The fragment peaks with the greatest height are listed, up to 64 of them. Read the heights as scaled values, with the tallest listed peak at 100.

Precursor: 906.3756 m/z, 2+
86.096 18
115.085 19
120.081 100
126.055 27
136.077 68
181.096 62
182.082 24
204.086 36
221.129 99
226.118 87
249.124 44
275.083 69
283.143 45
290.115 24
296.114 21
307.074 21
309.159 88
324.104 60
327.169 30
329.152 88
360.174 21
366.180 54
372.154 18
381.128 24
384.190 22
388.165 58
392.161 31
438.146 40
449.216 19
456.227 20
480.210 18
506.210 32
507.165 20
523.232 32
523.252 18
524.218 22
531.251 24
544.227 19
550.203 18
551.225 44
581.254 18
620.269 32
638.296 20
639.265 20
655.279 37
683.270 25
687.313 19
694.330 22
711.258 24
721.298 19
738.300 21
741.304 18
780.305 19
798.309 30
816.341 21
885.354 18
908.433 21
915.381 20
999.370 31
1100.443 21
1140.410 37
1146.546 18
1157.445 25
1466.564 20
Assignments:
mz,ion
182.08,y1
329.15,y2
324.10,b2
381.13,b3
438.15,b4
551.23,b5
711.26,b6
798.31,b7
885.35,b8
999.37,b9
1100.44,b10
1157.45,b11
638.30,y5-NH3
694.33,y6-H2O
780.31,b7-H2O
1140.41,b11-NH3
1466.56,b14-NH3
296.11,a2
523.23,a5
683.27,a6
275.08,internal C(+57.02)GG
283.14,internal GPQ
309.16,internal PQT-H2O
327.17,internal PQT
384.19,internal TGPQ
388.17,internal C(+57.02)GGL
86.10,L/I immonium
120.08,F immonium
136.08,Y immonium
Interpretation: YC(+57.02)GGLC(+57.02)SSNTGPQTFY 0.99
Theoretical neutral mass: 1810.7291 Da | Cleavages seen: 12 of 15 | Neutral mass: 1810.737 Da | Residues whose order the peaks leave open: Y1-C2, P12-T14

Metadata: This sample is of Schistosoma haematobium origin. Cleaved with trypsin. Instrument | TripleTOF 5600.